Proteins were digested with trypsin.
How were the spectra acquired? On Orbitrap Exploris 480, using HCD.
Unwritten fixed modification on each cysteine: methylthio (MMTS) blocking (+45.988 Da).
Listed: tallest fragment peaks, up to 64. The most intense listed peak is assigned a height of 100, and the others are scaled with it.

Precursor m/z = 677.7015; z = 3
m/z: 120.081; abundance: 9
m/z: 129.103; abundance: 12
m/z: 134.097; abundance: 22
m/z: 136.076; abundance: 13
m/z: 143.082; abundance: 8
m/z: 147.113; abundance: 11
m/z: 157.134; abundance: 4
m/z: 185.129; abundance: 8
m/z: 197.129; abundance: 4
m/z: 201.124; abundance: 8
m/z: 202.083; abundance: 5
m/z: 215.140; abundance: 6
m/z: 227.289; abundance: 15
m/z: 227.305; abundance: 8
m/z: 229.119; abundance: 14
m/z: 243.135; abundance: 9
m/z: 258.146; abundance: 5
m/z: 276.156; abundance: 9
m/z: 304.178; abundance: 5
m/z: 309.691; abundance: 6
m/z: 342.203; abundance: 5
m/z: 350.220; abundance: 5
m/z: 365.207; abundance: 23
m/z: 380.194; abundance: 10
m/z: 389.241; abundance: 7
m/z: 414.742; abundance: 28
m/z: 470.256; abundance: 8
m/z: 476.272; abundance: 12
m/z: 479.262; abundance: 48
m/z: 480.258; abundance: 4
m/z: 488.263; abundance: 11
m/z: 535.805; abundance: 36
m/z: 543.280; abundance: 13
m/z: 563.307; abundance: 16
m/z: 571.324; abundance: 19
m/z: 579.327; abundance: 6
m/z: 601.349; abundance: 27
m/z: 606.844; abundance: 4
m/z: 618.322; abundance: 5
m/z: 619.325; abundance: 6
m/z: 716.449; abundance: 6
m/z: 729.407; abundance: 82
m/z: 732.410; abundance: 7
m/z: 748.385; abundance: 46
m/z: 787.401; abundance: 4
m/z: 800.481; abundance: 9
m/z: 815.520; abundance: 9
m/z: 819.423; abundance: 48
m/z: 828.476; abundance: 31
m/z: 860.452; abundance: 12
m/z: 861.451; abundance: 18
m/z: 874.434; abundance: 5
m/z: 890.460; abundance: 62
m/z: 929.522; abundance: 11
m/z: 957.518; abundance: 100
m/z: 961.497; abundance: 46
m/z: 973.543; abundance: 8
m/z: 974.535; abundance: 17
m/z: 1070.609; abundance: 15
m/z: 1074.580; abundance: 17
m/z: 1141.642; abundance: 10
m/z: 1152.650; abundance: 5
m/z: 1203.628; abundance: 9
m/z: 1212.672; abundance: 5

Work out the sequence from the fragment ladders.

The neutral mass calculated from the precursor m/z 677.7015 and charge 3+ is 2030.083 Da.

y fragments, read from the C-terminus, starting with one water and one proton (19.018):
y1 147.113: +128.095 = K
y2 276.156: +129.043 = E
y3 389.241: +113.085 = L/I
y4 476.272: +87.031 = S
y5 563.307: +87.035 = S
y7 748.385: +185.078 = maybe A + N, or G + Q; order not shown
y8 819.423: +71.038 = A
y9 890.460: +71.037 = A
y10 961.497: +71.037 = A
y11 1074.580: +113.083 = L/I
y12 1203.628: +129.048 = E
From: last y ion; to: whole peptide (MH+); difference: 827.46 = a gap, not read here

The b ions, taken from the N-terminus, build up from a proton (1.007):
b2 304.178: +303.171 = maybe F + R; order not shown
b4 488.263: +184.085 = maybe P + S; order not shown
b5 601.349: +113.086 = L/I
b6 729.407: +128.058 = Q
b7 828.476: +99.069 = V
b8 957.518: +129.042 = E
b9 1070.609: +113.091 = L/I
b10 1141.642: +71.033 = A
b11 1212.672: +71.030 = A

Putting the steps together: {303.171}{184.085}LQVELAAA{185.078}SSLEK. This is not a full sequence. Read L as L or I.

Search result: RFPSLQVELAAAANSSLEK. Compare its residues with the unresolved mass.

303.171: RF, 303.170 by calculation
184.085: PS, 184.085 by calculation
185.078: AN, 185.080 by calculation
The whole peptide comes to 2030.080 Da, against 2030.083 measured.

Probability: 99%
Identified fragments:
y1	147.113
y2	276.156
y3	389.241
y4	476.272
y5	563.307
y7	748.385
y8	819.423
y9	890.460
y10	961.497
y11	1074.580
y12	1203.628
b2	304.178
b4	488.263
b5	601.349
b6	729.407
b6(2+)	365.207
b7	828.476
b7(2+)	414.742
b8	957.518
b8(2+)	479.262
b9	1070.609
b9(2+)	535.805
b10	1141.642
b10(2+)	571.324
b11	1212.672
b11(2+)	606.844
y1-H2O	129.103
y2-H2O	258.146
b4-H2O	470.256
a7	800.481
a8	929.522
int AA	143.082
int LA-CO	157.134
int LA	185.129
int SL	201.124
int NS	202.083
int EL-CO	215.140
int VE	229.119
int EL	243.135
int VEL	342.203
immonium F	120.081